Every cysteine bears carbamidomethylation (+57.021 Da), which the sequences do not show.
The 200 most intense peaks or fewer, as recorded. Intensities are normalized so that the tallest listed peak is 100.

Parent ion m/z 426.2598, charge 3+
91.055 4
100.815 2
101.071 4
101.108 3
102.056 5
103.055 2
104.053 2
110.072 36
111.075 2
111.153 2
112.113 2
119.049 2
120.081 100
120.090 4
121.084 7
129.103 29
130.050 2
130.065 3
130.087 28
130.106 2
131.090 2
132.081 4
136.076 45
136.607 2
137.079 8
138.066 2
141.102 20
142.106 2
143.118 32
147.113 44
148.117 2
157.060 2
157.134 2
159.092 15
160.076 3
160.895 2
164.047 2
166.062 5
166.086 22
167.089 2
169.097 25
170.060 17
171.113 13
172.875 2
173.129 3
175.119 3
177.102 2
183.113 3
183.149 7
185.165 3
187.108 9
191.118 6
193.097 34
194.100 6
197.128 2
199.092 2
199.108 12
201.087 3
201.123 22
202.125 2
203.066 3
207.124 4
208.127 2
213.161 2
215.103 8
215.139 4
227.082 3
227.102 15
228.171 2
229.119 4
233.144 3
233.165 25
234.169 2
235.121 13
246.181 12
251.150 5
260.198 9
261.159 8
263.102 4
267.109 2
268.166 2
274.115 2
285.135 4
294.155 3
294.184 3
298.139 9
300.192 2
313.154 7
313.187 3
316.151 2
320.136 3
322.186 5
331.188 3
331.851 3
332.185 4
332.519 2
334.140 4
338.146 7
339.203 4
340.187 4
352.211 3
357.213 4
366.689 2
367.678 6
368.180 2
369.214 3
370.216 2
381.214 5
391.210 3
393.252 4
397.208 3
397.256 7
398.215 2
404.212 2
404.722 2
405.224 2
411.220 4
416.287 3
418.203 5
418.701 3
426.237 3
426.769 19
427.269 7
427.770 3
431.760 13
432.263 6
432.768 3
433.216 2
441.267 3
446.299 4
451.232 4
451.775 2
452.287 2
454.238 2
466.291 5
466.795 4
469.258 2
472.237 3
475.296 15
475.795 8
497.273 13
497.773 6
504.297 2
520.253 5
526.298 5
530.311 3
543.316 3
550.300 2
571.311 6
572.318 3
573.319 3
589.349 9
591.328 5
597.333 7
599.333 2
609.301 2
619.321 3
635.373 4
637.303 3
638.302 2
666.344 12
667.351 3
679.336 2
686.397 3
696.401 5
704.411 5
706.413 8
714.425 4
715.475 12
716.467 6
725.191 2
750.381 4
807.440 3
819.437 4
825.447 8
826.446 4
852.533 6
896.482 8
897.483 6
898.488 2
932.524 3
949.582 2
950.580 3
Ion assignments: 147.113 y_1 +K, 246.181 y_2 +V, 446.299 y_4 +SL, 715.475 y_7 +GVI, 852.533 y_8 +H, 949.582 y_9 +P, 475.296 y_9^2+, 589.349 y_11^2+ +DL, 215.103 b_2 +VD, 619.321 b_6, 129.103 y_1-H2O, 130.087 y_1-NH3, 228.171 y_2-H2O, 215.139 y_4-NH3^2+, 466.291 y_9-H2O^2+, 187.108 a_2, 300.192 a_3, 591.328 a_6, 294.155 internal-HGV, 357.213 internal-GVIS, 391.210 internal-PHGV, 405.224 internal-LPHG, 504.297 internal-PHGVI, 101.108 imm(K), 110.072 imm(H), 111.075 imm(H) isotope, 131.090 y_1-NH3 isotope, 148.117 y_1 isotope, 466.795 y_9-H2O^2+ isotope, 475.795 y_9^2+ isotope
Proposed peptide: VDLPHGVISLVK - secure, 99%
Modified residues: none; Molecular formula: C59H101N15O16; Calculated mass: 1275.7551 Da; Matched intensity: 22%; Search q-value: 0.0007; Measured neutral mass: 1275.758 Da; Order not shown by the fragments: V7-I8, S9-L10
Apparently also in the isolation window: GLIPAEVAEHLK (3+, m/z 426.25): 171.113 b_2, 260.198 y_2, 397.256 y_3, 452.287 b_5, 526.298 y_4, 597.333 y_5, 696.401 y_6, 825.447 y_7, 896.482 y_8

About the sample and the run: Proteins were cut into peptides with trypsin. Fragmentation = HCD.